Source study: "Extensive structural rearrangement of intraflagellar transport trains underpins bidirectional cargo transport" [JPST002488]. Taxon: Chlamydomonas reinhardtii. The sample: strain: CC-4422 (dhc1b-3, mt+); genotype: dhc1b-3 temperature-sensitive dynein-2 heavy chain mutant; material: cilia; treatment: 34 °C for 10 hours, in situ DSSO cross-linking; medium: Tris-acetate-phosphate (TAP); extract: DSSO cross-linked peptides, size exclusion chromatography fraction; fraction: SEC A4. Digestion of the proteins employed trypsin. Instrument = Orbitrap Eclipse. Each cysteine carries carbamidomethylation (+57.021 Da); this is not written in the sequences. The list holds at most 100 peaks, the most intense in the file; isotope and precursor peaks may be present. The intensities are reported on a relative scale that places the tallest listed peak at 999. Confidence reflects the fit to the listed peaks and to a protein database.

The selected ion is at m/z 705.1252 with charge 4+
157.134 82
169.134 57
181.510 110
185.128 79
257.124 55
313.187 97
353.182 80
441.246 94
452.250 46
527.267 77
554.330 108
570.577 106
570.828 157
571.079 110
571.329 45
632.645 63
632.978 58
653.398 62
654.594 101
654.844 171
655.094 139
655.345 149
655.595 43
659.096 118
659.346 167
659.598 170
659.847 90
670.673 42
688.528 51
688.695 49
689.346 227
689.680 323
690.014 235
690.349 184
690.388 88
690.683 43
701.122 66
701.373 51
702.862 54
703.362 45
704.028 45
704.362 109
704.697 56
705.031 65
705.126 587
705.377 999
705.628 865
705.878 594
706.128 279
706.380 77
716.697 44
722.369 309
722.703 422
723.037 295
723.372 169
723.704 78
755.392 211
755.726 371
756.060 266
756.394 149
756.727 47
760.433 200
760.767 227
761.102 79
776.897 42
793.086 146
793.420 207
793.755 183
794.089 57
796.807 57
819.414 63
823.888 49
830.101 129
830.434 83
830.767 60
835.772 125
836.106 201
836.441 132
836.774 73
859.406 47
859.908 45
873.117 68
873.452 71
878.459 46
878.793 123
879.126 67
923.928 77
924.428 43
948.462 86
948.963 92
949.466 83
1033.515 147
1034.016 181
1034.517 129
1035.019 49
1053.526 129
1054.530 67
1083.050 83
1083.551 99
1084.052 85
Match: LAQQLVVGLSQEFHTLPHSCAALAAR
Assignment confidence: 99%
Alternative assignments: none in contention
PTMs: only the fixed ones
Chemical formula: C124H201N37O36S
Mass error: -1.4 ppm
Explained intensity: 73%
Order not fixed by the main ion series: L1-A2, G8-L9, S10-F13, H14-L16, P17-H18, S19-R26
Peak assignments:
157.134: a2
185.128: b2
313.187: b3
441.246: b4
527.267: y10^2
554.330: b5
632.645: y17^3
632.978: y17^3 M+1
653.398: b6
659.096: y24^4
659.346: y24^4 M+1
659.598: y24^4 M+2
659.847: y24^4 M+3
689.346: y19^3
689.680: y19^3 M+1
690.014: y19^3 M+2
690.349: y19^3 M+3
702.862: y13^2
703.362: y13^2 M+1
705.126: parent^4
705.377: parent^4 M+1
705.628: parent^4 M+2
705.878: parent^4 M+3
722.369: y20^3
722.703: y20^3 M+1
723.037: y20^3 M+2
723.372: y20^3 M+3
755.392: y21^3
755.726: y21^3 M+1
756.060: y21^3 M+2
756.394: y21^3 M+3
793.086: y22^3
793.420: y22^3 M+1
793.755: y22^3 M+2
794.089: y22^3 M+3
819.414: y8
835.772: y23^3
836.106: y23^3 M+1
836.441: y23^3 M+2
836.774: y23^3 M+3
878.459: y24^3
878.793: y24^3 M+1
879.126: y24^3 M+2
948.462: y17^2
948.963: y17^2 M+1
949.466: y17^2 M+2
1033.515: y19^2
1034.016: y19^2 M+1
1034.517: y19^2 M+2
1035.019: y19^2 M+3
1053.526: y10
1054.530: y10 M+1
1083.050: y20^2
1083.551: y20^2 M+1
1084.052: y20^2 M+2